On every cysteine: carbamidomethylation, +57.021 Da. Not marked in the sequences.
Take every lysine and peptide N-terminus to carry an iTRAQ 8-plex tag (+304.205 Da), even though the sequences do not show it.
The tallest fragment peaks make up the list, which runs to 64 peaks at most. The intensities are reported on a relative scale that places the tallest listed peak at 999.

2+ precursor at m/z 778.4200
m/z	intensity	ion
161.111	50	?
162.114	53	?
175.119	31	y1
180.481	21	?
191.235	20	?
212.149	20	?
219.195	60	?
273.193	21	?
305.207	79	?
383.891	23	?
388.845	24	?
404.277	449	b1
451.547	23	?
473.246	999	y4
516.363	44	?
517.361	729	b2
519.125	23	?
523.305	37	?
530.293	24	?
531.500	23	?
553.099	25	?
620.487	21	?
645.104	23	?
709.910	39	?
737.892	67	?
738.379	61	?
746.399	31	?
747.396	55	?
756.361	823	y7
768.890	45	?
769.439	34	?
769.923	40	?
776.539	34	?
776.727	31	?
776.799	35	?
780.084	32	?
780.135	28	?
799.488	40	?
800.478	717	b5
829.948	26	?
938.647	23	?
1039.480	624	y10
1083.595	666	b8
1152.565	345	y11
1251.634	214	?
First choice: VIPADPADPNSR
Assignment confidence: 90%
Modified residues: only the fixed ones
Calculated mass: 1554.8309 Da
Intensity explained: 79%
Cleavages seen: 5 of 11
Protein match: Acetyl-coa carboxylase (ACC1, B7G7S4)
Residues: 1787-1798
Protein's organism: Phaeodactylum tricornutum
Order not fixed by the main ion series: P3-D5, P6-D8, P9-S11

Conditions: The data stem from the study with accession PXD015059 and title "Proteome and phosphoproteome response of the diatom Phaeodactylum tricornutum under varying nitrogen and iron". Sampled organism(s): Phaeodactylum tricornutum. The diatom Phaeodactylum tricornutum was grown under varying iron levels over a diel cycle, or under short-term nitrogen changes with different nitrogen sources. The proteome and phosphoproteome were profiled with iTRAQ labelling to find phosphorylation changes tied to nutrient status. Sample details: material: cells. Proteins were cut into peptides with trypsin. For these measurements the instrument was LTQ Orbitrap Velos.